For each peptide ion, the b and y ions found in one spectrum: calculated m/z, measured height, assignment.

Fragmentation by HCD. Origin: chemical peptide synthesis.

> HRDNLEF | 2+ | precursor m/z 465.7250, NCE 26
-----
166.086/0.20 <y1>
262.122/0.05 <b4++>
294.167/0.02 <b2>
295.129/0.02 <y2>
318.664/0.22 <b5++>
383.186/1.00 <b6++>
409.194/0.02 <b3>
523.237/0.07 <b4>
636.321/0.23 <b5>
765.364/0.31 <b6>
793.384/0.03 <y6>
-----

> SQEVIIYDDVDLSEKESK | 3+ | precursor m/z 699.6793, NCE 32
-----
147.113/0.13 <y1>
216.098/1.00 <b2>
234.145/0.23 <y2>
345.140/0.59 <b3>
363.187/0.08 <y3>
410.724/0.02 <y7++>
444.209/0.22 <b4>
468.238/0.03 <y8++>
491.282/0.16 <y4>
517.772/0.03 <y9++>
557.293/0.07 <b5>
575.285/0.08 <y10++>
620.325/0.10 <y5>
632.799/0.09 <y11++>
670.377/0.01 <b6>
707.357/0.28 <y6>
714.330/0.34 <y12++>
770.872/0.26 <y13++>
820.441/0.23 <y7>
827.415/0.16 <y14++>
876.949/0.05 <y15++>
932.447/0.01 <b16++>
935.468/0.32 <y8>
941.470/0.06 <y16++>
1034.536/0.15 <y9>
1149.563/0.15 <y10>
1264.590/0.32 <y11>
1427.654/0.44 <y12>
1540.738/0.10 <y13>
1653.822/0.01 <y14>
-----

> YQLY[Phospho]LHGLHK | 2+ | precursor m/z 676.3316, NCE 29
-----
147.113/0.18 <y1>
292.129/0.71 <b2>
405.213/0.11 <b3>
454.277/0.26 <y4>
530.771/0.28 <y8++>
591.336/0.21 <y5>
594.800/0.09 <y9++>
603.279/0.12 <b9++>
648.243/0.14 <b4>
704.420/0.22 <y6>
761.327/0.06 <b5>
898.386/0.09 <b6>
947.450/0.43 <y7>
955.407/0.04 <b7>
1060.534/1.00 <y8>
1068.491/0.11 <b8>
1205.550/0.06 <b9>
-----

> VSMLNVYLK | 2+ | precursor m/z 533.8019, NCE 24
-----
147.113/0.14 <y1>
187.108/0.49 <b2>
260.197/0.05 <y2>
318.148/0.07 <b3>
423.260/0.12 <y3>
431.232/0.05 <b4>
440.752/0.26 <y7++>
484.268/0.12 <y8++>
522.329/0.07 <y4>
545.275/0.03 <b5>
636.372/0.34 <y5>
644.344/0.02 <b6>
749.456/0.53 <y6>
807.407/0.02 <b7>
880.496/1.00 <y7>
920.491/0.07 <b8>
967.528/0.88 <y8>
-----

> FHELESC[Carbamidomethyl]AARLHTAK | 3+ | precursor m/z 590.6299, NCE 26
-----
147.113/0.08 <y1>
218.150/0.03 <y2>
285.135/0.48 <b2>
319.198/0.03 <y3>
414.177/0.12 <b3>
527.261/0.02 <b4>
557.793/0.06 <y10++>
622.314/0.11 <y11++>
656.304/0.02 <b5>
678.856/0.29 <y12++>
743.378/1.00 <y13++>
776.870/0.03 <b13++>
811.907/0.03 <y14++>
812.388/0.06 <b14++>
-----

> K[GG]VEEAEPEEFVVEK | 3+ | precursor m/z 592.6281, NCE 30
-----
147.113/0.10 <y1>
276.155/0.10 <y2>
300.653/0.01 <b4++>
342.214/0.06 <b2>
375.224/0.11 <y3>
400.693/0.01 <b6++>
471.256/0.06 <b3>
474.292/0.07 <y4>
488.753/1.00 <y8++>
600.299/0.18 <b4>
621.361/0.13 <y5>
653.314/0.07 <y11++>
671.336/0.37 <b5>
750.403/0.26 <y6>
800.378/0.35 <b6>
879.446/0.20 <y7>
976.499/0.42 <y8>
1026.474/0.01 <b8>
1155.516/0.01 <b9>
-----